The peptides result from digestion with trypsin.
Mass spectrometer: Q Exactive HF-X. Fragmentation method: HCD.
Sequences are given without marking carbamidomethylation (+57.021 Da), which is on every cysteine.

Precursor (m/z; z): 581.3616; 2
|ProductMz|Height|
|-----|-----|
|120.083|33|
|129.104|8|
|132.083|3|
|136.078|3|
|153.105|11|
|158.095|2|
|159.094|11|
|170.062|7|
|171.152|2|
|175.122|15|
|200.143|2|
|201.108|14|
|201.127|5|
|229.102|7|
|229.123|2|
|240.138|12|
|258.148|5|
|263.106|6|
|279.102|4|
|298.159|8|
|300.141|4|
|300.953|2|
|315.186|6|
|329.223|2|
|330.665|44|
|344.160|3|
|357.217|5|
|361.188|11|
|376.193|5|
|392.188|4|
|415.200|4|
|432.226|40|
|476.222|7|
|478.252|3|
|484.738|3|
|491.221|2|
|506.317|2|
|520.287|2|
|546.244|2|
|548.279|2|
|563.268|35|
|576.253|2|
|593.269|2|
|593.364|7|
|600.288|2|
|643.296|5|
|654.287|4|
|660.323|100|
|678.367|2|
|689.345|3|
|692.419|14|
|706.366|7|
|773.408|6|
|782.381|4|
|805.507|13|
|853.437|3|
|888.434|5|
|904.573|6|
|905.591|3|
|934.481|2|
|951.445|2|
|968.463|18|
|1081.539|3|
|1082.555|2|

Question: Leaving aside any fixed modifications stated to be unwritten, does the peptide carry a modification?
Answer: No reportable modification.

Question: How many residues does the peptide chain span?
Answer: Residue count: 11.

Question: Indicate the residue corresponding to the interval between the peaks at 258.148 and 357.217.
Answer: The step is 99.069; valine (V) has residue mass 99.068 and matches it.

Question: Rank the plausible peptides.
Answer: {"GTVVIVSIFAR": "very high, 99%"}

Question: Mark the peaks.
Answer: 120.083: imm(F), 158.095: y(1)-NH3, 175.122: y(1), 240.138: b(3)-H2O, 258.148: b(3), 329.223: a(4), 357.217: b(4), 506.317: y(4), 692.419: y(6), 805.507: y(7), 904.573: y(8)